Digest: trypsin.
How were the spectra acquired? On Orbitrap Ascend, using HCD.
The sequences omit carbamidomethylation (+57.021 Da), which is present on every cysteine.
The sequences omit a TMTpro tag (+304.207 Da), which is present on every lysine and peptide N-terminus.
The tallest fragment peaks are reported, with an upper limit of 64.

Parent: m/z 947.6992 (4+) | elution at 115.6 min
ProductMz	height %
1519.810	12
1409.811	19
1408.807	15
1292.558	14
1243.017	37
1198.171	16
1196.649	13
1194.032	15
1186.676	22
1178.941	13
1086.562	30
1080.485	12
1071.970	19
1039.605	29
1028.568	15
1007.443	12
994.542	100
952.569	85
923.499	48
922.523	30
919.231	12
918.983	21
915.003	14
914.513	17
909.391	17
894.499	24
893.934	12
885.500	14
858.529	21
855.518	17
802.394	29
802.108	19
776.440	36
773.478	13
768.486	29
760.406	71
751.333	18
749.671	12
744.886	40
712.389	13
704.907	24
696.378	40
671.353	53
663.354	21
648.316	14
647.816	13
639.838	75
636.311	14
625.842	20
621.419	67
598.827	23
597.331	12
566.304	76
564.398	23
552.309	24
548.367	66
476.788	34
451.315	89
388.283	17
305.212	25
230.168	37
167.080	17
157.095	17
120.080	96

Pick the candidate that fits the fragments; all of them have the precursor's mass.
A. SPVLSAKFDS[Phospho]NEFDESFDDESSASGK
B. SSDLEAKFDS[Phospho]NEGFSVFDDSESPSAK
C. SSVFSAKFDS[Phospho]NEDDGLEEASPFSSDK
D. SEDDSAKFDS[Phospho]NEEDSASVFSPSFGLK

Option D: SEDDSAKFDS[Phospho]NEEDSASVFSPSFGLK. Matches (b and y ions) = 1 for A, 2 for B, 1 for C and 16 for D.

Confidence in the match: 0.95
Matched peaks: [(120.080, "immonium F"), (305.212, "tag ion"), (451.315, "y1+"), (476.788, "y6++"), (564.398, "y2+"), (621.419, "y3+"), (636.311, "b3+"), (671.353, "b7++"), (744.886, "b8++"), (751.333, "b4+"), (768.486, "y4+"), (802.394, "b9++"), (855.518, "y5+"), (893.934, "b11-H3PO4++"), (952.569, "y6+"), (1007.443, "b12++"), (1039.605, "y7+"), (1071.970, "b13++"), (1080.485, "b14-H3PO4++"), (1186.676, "y8+"), (1243.017, "b17-H2O++"), (1292.558, "b18-H2O++")]